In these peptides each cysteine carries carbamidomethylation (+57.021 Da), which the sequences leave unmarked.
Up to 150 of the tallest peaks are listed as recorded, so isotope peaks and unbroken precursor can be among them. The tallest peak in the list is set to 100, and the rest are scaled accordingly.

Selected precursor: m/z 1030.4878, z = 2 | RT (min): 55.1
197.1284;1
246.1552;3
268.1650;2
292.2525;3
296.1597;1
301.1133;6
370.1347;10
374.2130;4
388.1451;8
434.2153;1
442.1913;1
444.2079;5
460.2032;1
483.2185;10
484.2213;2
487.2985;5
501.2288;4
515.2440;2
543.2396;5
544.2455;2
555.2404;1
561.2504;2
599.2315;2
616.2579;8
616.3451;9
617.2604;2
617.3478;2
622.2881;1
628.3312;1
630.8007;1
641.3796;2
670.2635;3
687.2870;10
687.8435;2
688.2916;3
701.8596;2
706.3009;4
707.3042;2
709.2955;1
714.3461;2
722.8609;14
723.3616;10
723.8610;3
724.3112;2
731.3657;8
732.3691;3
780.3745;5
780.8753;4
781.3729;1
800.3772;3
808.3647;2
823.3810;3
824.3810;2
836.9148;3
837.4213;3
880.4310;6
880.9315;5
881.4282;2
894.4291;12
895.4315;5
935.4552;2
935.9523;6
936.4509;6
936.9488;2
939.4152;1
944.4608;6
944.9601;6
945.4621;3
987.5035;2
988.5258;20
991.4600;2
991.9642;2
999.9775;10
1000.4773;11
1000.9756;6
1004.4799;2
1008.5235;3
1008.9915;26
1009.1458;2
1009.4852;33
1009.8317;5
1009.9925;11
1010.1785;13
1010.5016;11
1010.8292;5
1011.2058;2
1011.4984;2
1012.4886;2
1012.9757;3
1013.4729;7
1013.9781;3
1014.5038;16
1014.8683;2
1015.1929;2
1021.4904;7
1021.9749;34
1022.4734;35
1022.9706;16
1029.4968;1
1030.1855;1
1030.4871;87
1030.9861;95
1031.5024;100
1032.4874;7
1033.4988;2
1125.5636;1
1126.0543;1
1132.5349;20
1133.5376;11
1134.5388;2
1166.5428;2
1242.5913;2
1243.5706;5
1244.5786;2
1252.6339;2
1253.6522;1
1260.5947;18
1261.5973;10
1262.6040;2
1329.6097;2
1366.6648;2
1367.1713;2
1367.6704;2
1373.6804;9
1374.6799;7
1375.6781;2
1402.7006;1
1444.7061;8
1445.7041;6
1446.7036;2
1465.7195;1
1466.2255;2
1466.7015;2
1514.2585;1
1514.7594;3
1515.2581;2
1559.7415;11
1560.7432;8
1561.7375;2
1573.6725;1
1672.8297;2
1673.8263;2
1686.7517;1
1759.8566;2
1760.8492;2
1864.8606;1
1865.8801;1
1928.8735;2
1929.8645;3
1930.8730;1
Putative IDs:
#1 [Carbamyl]-EQSLDALQTHYDELQAR: 99%
Mods: carbamylation on the N-terminus; Molecular formula: C86H134N26O33; Monoisotopic mass: 2058.9607 Da; Mass error: +0.2 ppm; Matched intensity: 62%; Cleavages seen: 14 of 16; Neutral mass: 2058.961 Da; Stretches of unproven order: T9-H10, A16-R17
Labelled peaks: 246.1552 y2; 374.2130 y3; 487.2985 y4; 616.3451 y5; 731.3657 y6; 894.4291 y7; 1132.5349 y9; 1260.5947 y10; 630.8007 y10²⁺; 1373.6804 y11; 1444.7061 y12; 722.8609 y12²⁺; 1559.7415 y13; 780.3745 y13²⁺; 1672.8297 y14; 836.9148 y14²⁺; 1759.8566 y15; 880.4310 y15²⁺; 944.4608 y16²⁺; 301.1133 b2; 388.1451 b3; 501.2288 b4; 616.2579 b5; 687.2870 b6; 800.3772 b7; 1166.5428 b10; 1329.6097 b11; 1573.6725 b13; 1686.7517 b14; 714.3461 y6-NH3; 1013.4729 y8-H2O; 1242.5913 y10-H2O; 1243.5706 y10-NH3; 622.2881 y10-NH3²⁺; 935.4552 y16-H2O²⁺; 935.9523 y16-NH3²⁺; 370.1347 b3-H2O; 483.2185 b4-H2O; 599.2315 b5-NH3; 670.2635 b6-NH3; 1021.9749 p-NH3²⁺; 1030.4871 p²⁺; 444.2079 internal QSLD; 484.2213 b4-H2O 13C; 617.2604 b5 13C; 617.3478 y5 13C; 688.2916 b6 13C; 723.3616 y12²⁺ 13C; 723.8610 y12²⁺ 13C2; 732.3691 y6 13C; 780.8753 y13²⁺ 13C; 781.3729 y13²⁺ 13C2; 837.4213 y14²⁺ 13C; 880.9315 y15²⁺ 13C; 881.4282 y15²⁺ 13C2; 895.4315 y7 13C; 936.4509 y16-NH3²⁺ 13C; 936.9488 y16-NH3²⁺ 13C2; 944.9601 y16²⁺ 13C; 945.4621 y16²⁺ 13C2; 1022.4734 p-NH3²⁺ 13C; 1022.9706 p-NH3²⁺ 13C2; 1030.9861 p²⁺ 13C; 1133.5376 y9 13C; 1134.5388 y9 13C2; 1244.5786 y10-NH3 13C; 1261.5973 y10 13C; 1262.6040 y10 13C2; 1374.6799 y11 13C; 1375.6781 y11 13C2; 1445.7041 y12 13C; 1446.7036 y12 13C2; 1560.7432 y13 13C; 1561.7375 y13 13C2; 1673.8263 y14 13C; 1760.8492 y15 13C

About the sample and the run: Derived from Homo sapiens. Conditions of this sample: strain: BT-474; material: cultured breast cancer cells; extract: full proteome, hydrophilic strong anion exchange fractionation; fraction: 20. The sample was digested using trypsin. Method used for fragmentation: HCD.